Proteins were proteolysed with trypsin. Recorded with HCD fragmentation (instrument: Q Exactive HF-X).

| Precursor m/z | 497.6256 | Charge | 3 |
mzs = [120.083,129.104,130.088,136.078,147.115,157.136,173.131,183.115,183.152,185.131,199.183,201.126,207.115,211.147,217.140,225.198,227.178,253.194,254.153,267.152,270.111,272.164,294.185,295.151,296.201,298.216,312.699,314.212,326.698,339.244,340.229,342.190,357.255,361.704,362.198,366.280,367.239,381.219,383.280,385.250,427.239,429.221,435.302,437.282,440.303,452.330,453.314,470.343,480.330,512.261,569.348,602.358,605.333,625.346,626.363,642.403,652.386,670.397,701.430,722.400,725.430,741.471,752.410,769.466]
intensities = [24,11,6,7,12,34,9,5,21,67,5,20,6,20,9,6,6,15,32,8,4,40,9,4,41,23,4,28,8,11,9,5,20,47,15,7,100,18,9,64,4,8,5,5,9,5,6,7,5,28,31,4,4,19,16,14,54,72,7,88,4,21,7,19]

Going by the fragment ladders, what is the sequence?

For the precursor at m/z 497.6256 in charge state 3+, the neutral mass is 1489.855 Da.

y series from the C-terminal end, starting value H2O + H+ (19.018):
y1 147.115: +128.097 = K
y2 294.185: +147.070 = F
y3 381.219: +87.034 = S
y4 512.261: +131.042 = M
y5 625.346: +113.085 = L/I
y6 722.400: +97.054 = P
Whole peptide (MH+) minus the last y ion: 768.46 = an open gap

b ions in order from the N-terminus, measured from a proton (1.007):
b ion 383.280: +382.273 = an open gap
b ion 440.303: +57.023 = G
b ion 569.348: +129.045 = E
b ion 670.397: +101.049 = T
b ion 769.466: +99.069 = V

That gives <gap 382.273>GETVPLMSFK; these steps do not settle the rest. Any L could be I.

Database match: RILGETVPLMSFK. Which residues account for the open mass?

RIL weighs 382.269, for the gap of 382.273.
Whole peptide: calculated 1489.833 Da, measured 1489.855.

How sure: 99%
Peaks accounted for: F immonium = 120.083, y1-H2O+ = 129.104, y1-NH3+ = 130.088, y1+ = 147.115, y2+ = 294.185, b6-H2O++ = 326.698, internal-PLM = 342.190, y6++ = 361.704, y3+ = 381.219, b3+ = 383.280, internal-PLMS = 429.221, b4+ = 440.303, y4+ = 512.261, b5+ = 569.348, y5+ = 625.346, a6+ = 642.403, b6-H2O+ = 652.386, b6+ = 670.397, y6+ = 722.400, a7+ = 741.471, b7+ = 769.466